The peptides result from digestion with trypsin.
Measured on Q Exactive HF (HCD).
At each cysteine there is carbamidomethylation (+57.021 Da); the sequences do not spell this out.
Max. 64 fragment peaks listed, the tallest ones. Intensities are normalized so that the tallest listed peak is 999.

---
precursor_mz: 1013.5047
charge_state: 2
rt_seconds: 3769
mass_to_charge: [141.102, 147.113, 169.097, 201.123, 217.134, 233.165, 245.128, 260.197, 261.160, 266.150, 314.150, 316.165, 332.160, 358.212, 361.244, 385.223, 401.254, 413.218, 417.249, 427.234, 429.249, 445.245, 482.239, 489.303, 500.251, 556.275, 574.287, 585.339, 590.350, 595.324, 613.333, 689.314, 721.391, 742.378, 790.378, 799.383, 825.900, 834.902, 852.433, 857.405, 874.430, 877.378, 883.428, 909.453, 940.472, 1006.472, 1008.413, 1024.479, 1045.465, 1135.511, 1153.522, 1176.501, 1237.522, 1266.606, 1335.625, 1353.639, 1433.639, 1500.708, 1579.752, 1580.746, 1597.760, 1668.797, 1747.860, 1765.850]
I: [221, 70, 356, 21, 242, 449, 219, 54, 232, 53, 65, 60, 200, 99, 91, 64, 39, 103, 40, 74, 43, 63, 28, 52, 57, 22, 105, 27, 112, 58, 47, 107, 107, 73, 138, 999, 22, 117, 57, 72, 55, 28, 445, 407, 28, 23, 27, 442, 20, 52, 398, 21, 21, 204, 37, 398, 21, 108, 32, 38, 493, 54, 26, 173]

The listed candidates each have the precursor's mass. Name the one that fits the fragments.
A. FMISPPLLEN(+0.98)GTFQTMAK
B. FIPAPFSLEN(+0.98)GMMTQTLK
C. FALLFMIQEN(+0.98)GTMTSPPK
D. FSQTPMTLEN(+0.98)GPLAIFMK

Which one? B, FIPAPFSLEN(+0.98)GMMTQTLK. Looking at matched b and y ions, we get 3 for A, 22 for B, 1 for C and 1 for D.

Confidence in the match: 0.99
Assigned peaks: 141.102 internal PA-CO | 147.113 y1+ | 169.097 internal PA | 201.123 internal SL | 217.134 internal PF-CO | 233.165 a2+ | 245.128 internal PF | 260.197 y2+ | 261.160 b2+ | 266.150 internal PAP | 314.150 internal PFS-H2O | 316.165 internal APF | 332.160 internal PFS | 358.212 b3+ | 361.244 y3+ | 401.254 a4+ | 413.218 internal PAPF | 429.249 b4+ | 445.245 internal PFSL | 489.303 y4+ | 500.251 internal PAPFS | 574.287 internal PFSLE | 590.350 y5+ | 613.333 internal PAPFSL | 689.314 internal PFSLEN(+0.98) | 721.391 y6+ | 790.378 y14-H2O++ | 799.383 y14++ | 825.900 y15-H2O++ | 834.902 y15++ | 852.433 y7+ | 874.430 y16-H2O++ | 883.428 y16++ | 909.453 y8+ | 1006.472 y9-H2O+ | 1024.479 y9+ | 1135.511 y10-H2O+ | 1153.522 y10+ | 1266.606 y11+ | 1335.625 y12-H2O+ | 1353.639 y12+ | 1500.708 y13+ | 1579.752 y14-H2O+ | 1580.746 y14-NH3+ | 1597.760 y14+ | 1668.797 y15+ | 1765.850 y16+